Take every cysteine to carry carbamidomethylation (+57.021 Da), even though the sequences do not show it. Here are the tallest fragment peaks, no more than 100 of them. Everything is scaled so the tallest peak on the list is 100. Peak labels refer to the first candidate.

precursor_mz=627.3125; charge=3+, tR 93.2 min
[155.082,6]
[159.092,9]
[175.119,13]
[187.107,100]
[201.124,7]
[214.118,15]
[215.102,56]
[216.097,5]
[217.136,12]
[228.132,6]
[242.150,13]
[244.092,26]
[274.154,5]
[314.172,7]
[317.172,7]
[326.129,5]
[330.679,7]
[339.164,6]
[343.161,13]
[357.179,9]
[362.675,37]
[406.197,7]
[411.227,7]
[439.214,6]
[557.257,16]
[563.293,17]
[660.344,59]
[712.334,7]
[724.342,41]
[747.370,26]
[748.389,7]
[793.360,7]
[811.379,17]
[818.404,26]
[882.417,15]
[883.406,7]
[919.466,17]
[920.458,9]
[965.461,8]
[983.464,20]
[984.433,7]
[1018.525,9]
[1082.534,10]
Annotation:
m/z 175.119: y_1
m/z 724.342: y_6
m/z 362.675: y_6 2+
m/z 811.379: y_7
m/z 406.197: y_7 2+
m/z 882.417: y_8
m/z 983.464: y_9
m/z 1082.534: y_10
m/z 215.102: b_2
m/z 314.172: b_3
m/z 557.257: b_5
m/z 563.293: y_5-CH4SO
m/z 660.344: y_6-CH4SO
m/z 330.679: y_6-CH4SO 2+
m/z 919.466: y_9-CH4SO
m/z 965.461: y_9-H2O
m/z 187.107: a_2
m/z 155.082: int PG
m/z 201.124: int VT
m/z 214.118: int VN
m/z 216.097: int NE-CO
m/z 242.150: int LQ
m/z 244.092: int NE
m/z 343.161: int VNE
m/z 357.179: int NEL
Leading candidate: DVVNELQVTASPGFM[Oxidation]TR (prob. 99%)
Mods: oxidation on M15
Molecular formula: C80H130N22O28S
Intensity explained: 76%
Bond coverage: 9 of 16
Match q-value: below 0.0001
Residues whose order the peaks leave open: D1-V2, N4-E5, L6-Q7, P12-T16

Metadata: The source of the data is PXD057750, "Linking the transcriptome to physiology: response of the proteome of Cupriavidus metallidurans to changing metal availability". Sample: Cupriavidus metallidurans CH34. Sample details: medium: Tris-buffered mineral salt medium with sodium gluconate. The proteins had been digested by trypsin. The measurements used Orbitrap Exploris 480 as the mass spectrometer and HCD for fragmentation.